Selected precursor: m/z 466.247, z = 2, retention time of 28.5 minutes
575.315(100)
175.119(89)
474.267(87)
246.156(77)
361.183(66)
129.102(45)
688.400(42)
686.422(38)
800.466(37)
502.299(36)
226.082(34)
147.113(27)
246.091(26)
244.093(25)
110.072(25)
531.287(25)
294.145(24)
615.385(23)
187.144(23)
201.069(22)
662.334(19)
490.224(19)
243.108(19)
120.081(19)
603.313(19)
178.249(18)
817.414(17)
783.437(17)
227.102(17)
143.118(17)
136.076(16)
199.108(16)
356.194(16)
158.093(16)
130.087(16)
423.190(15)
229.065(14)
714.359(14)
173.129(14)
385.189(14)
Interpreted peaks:
158.093  y1-NH3
175.119  y1
226.082  b2-H2O
244.093  b2
361.183  y3
474.267  y4
575.315  y5
688.400  y6
Proposed sequence: ENLTLADR (confidence 0.99)
Mods: none
Molecular formula: C38H66N12O15
Calculated mass: 930.4771 Da
Share of listed intensity explained: 38%
Backbone bonds with an ion: 5 of 7
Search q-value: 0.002
Neutral mass: 930.479 Da
Apparently also in the isolation window: MNALNQIK/2 at m/z 466.25, with y1 147.113, b2 246.091, y4 502.299, y5 615.385, y6 686.422, y7 800.466

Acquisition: Species: Moorella thermoacetica ATCC 39073. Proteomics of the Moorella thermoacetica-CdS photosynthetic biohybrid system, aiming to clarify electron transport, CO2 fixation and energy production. Conditions of this sample: strain: ATCC 39073. Enzyme: trypsin. Instrument: Orbitrap Fusion Lumos; fragmentation: HCD.